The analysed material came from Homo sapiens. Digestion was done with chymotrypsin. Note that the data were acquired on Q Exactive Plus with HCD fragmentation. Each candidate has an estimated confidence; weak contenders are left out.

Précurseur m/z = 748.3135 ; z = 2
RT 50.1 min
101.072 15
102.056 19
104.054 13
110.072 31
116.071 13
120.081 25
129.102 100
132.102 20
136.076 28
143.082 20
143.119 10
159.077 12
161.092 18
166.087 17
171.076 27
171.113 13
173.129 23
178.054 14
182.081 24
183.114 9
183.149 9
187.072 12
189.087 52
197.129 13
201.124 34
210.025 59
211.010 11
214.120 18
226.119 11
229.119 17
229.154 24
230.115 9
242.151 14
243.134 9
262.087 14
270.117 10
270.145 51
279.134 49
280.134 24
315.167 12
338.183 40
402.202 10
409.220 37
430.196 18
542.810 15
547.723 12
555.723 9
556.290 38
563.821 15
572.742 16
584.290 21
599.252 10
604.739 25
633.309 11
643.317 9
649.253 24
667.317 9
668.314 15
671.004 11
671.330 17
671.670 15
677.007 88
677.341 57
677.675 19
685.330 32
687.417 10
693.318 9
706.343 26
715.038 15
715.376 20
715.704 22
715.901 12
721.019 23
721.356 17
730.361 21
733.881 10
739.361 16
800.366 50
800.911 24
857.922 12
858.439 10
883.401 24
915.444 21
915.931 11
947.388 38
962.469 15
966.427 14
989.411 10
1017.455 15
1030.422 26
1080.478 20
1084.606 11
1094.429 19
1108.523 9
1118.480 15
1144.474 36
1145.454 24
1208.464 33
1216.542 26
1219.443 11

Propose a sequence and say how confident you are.
STVNM(+15.99)M(+15.99)DEFARY
Reliability: 0.99

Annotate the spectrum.
E immonium = 102.056 | M immonium = 104.054 | F immonium = 120.081 | Y immonium = 136.076 | a2+ = 161.092 | b2-H2O+ = 171.076 | y1+ = 182.081 | b2+ = 189.087 | b3-H2O+ = 270.145 | internal TVN = 315.167 | y2+ = 338.183 | b4+ = 402.202 | y3+ = 409.220 | y8++ = 547.723 | y4+ = 556.290 | y9-CH4SO++ = 572.742 | y9++ = 604.739 | y5-H2O+ = 667.317 | y5+ = 685.330 | y7-CH4SO+ = 883.401 | y7+ = 947.388 | y8+ = 1094.429 | y9-CH4SO+ = 1144.474 | y9+ = 1208.464

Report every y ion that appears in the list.
y1, y2, y3, y4, y5, y7, y8 and y9.

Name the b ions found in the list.
b2 and b4.